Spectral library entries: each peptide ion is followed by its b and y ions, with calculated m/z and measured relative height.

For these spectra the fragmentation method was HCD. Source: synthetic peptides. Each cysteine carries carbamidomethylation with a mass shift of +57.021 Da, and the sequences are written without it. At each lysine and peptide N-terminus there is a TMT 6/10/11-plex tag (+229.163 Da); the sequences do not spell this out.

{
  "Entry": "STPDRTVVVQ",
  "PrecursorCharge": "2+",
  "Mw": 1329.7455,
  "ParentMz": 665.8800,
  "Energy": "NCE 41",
  "mass": [147.076, 246.145, 317.202, 393.719, 418.250, 444.243, 493.777, 543.311, 592.845, 630.330, 701.430, 913.510, 986.547, 1014.558, 1085.615],
  "rel": [85, 56, 57, 44, 91, 21, 63, 76, 24, 100, 93, 50, 26, 32, 35],
  "ann": ["y1", "y2", "b1", "b5²⁺", "b2", "b6²⁺", "b7²⁺", "b8²⁺", "b9²⁺", "b4", "y6", "y8", "b7", "y9", "b8"]
}

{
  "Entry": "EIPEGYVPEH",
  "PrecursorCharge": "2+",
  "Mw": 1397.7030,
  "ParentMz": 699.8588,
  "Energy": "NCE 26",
  "mass": [156.077, 285.119, 359.213, 382.172, 472.297, 481.241, 569.350, 698.392, 701.325, 755.414, 918.477, 927.421, 1017.545, 1243.641],
  "rel": [41, 4, 4, 83, 24, 4, 1, 8, 3, 11, 52, 4, 100, 20],
  "ann": ["y1", "y2", "b1", "y3", "b2", "y4", "b3", "b4", "y6", "b5", "b6", "y8", "b7", "b9"]
}

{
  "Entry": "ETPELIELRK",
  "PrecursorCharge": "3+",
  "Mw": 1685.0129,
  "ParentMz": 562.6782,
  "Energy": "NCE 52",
  "mass": [266.692, 323.234, 359.213, 376.276, 460.260, 500.839, 532.377, 557.313, 613.887, 645.461, 686.356, 774.503, 799.440, 887.588, 912.524, 1000.672, 1041.567, 1226.767],
  "rel": [2, 19, 98, 76, 100, 4, 2, 3, 3, 5, 76, 3, 18, 2, 2, 2, 2, 3],
  "ann": ["y2²⁺", "y3²⁺", "b1", "y1", "b2", "y6²⁺", "y2", "b3", "y8²⁺", "y3", "b4", "y4", "b5", "y5", "b6", "y6", "b7", "y8"]
}

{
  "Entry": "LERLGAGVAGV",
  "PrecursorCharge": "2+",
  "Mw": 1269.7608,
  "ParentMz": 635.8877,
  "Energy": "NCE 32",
  "mass": [175.108, 513.319, 548.837, 577.348],
  "rel": [25, 50, 100, 75],
  "ann": ["y2", "b8²⁺", "b9²⁺", "b10²⁺"]
}

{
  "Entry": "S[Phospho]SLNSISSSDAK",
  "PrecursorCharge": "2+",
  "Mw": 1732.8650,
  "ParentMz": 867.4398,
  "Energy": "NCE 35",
  "mass": [376.276, 397.169, 447.313, 484.201, 562.340, 569.301, 597.285, 649.372, 711.328, 736.404, 798.360, 823.436, 936.520, 1023.552, 1137.595, 1250.679, 1287.567, 1337.711],
  "rel": [33, 16, 100, 4, 12, 7, 5, 14, 8, 17, 1, 40, 11, 13, 12, 5, 3, 7],
  "ann": ["y1", "b1", "y2", "b2", "y3", "y9²⁺", "b3", "y4", "b4", "y5", "b5", "y6", "y7", "y8", "y9", "y10", "b10", "y11"]
}

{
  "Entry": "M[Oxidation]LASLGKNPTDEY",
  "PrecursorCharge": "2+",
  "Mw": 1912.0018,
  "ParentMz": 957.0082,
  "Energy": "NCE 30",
  "mass": [377.206, 490.290, 561.327, 588.365, 624.251, 645.386, 648.359, 693.913, 738.294, 744.436, 761.443, 801.950, 818.464, 866.471, 1095.552, 1152.573, 1265.657, 1289.765, 1352.690, 1423.727],
  "rel": [40, 20, 25, 22, 32, 52, 18, 5, 12, 16, 13, 100, 6, 37, 9, 34, 12, 7, 20, 13],
  "ann": ["b1", "b2", "b3", "b7²⁺", "y5", "b8²⁺", "b4", "b9²⁺", "y6", "b10²⁺", "b5", "b11²⁺", "b6", "b12²⁺", "y7", "y8", "y9", "b8", "y10", "y11"]
}

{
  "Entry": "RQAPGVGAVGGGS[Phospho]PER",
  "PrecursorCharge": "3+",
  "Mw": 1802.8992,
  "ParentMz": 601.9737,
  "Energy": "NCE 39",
  "mass": [175.119, 193.639, 257.669, 293.187, 304.162, 341.714, 370.224, 386.271, 401.214, 419.758, 448.269, 483.788, 514.330, 533.322, 561.833, 585.367, 590.343, 618.854, 739.277, 739.441, 895.531, 966.568],
  "rel": [100, 4, 5, 8, 8, 8, 33, 10, 61, 13, 68, 76, 4, 36, 20, 8, 23, 9, 8, 12, 9, 12],
  "ann": ["y1", "b1²⁺", "b2²⁺", "b3²⁺", "y2", "b4²⁺", "b5²⁺", "b1", "y3", "b6²⁺", "b7²⁺", "b8²⁺", "b2", "b9²⁺", "b10²⁺", "b3", "b11²⁺", "b12²⁺", "y7", "b5", "b7", "b8"]
}

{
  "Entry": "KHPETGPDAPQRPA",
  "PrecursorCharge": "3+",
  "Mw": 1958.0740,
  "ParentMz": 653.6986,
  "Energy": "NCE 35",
  "mass": [187.108, 294.218, 343.209, 362.747, 411.274, 426.222, 475.795, 526.319, 554.829, 568.320, 587.428, 603.356, 618.304, 639.357, 660.869, 686.834, 696.388, 724.487, 744.914, 754.384, 808.943, 851.437, 908.458, 950.582, 1009.506, 1138.549, 1235.601, 1320.731, 1372.660],
  "rel": [13, 10, 3, 43, 3, 2, 40, 14, 13, 19, 18, 2, 12, 92, 100, 4, 26, 28, 2, 3, 7, 13, 20, 1, 29, 7, 36, 2, 5],
  "ann": ["y2", "b1²⁺", "y3", "b2²⁺", "b3²⁺", "y8²⁺", "b4²⁺", "b5²⁺", "b6²⁺", "y5", "b1", "b7²⁺", "y12²⁺", "y6", "b8²⁺", "y13²⁺", "b9²⁺", "b2", "b10²⁺", "y7", "b11²⁺", "y8", "y9", "b4", "y10", "y11", "y12", "b8", "y13"]
}

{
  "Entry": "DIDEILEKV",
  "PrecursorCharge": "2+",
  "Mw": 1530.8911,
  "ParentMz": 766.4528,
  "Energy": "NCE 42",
  "mass": [345.197, 458.281, 475.344, 573.308, 604.387, 702.351, 707.913, 717.471, 815.435, 830.555, 928.519, 959.597, 1057.562, 1074.624, 1187.708],
  "rel": [89, 18, 40, 94, 27, 100, 4, 25, 48, 9, 25, 13, 19, 10, 4],
  "ann": ["b1", "b2", "y2", "b3", "y3", "b4", "b8²⁺", "y4", "b5", "y5", "b6", "y6", "b7", "y7", "y8"]
}

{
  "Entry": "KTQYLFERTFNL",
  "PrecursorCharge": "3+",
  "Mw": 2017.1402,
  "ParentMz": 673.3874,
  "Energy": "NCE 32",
  "mass": [132.102, 246.145, 294.218, 344.742, 408.771, 490.302, 546.845, 587.428, 620.379, 650.362, 684.900, 779.405, 926.473, 944.030, 1039.557, 1202.620, 1431.727],
  "rel": [10, 24, 35, 38, 100, 85, 100, 21, 51, 32, 56, 13, 38, 13, 32, 30, 7],
  "ann": ["y1", "y2", "b1²⁺", "b2²⁺", "b3²⁺", "b4²⁺", "b5²⁺", "b1", "b6²⁺", "y5", "b7²⁺", "y6", "y7", "b11²⁺", "y8", "y9", "y11"]
}

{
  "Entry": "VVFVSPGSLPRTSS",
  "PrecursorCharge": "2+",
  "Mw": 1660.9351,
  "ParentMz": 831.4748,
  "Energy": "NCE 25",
  "mass": [329.239, 428.307, 547.283, 575.375, 660.367, 674.444, 684.914, 735.438, 761.476, 778.954, 901.474, 988.506, 1002.582, 1087.574, 1115.666, 1234.643, 1333.711],
  "rel": [100, 81, 21, 48, 4, 69, 29, 15, 56, 28, 53, 57, 6, 24, 17, 36, 33],
  "ann": ["b1", "b2", "y5", "b3", "y6", "b4", "b11²⁺", "b12²⁺", "b5", "b13²⁺", "y9", "y10", "b8", "y11", "b9", "y12", "y13"]
}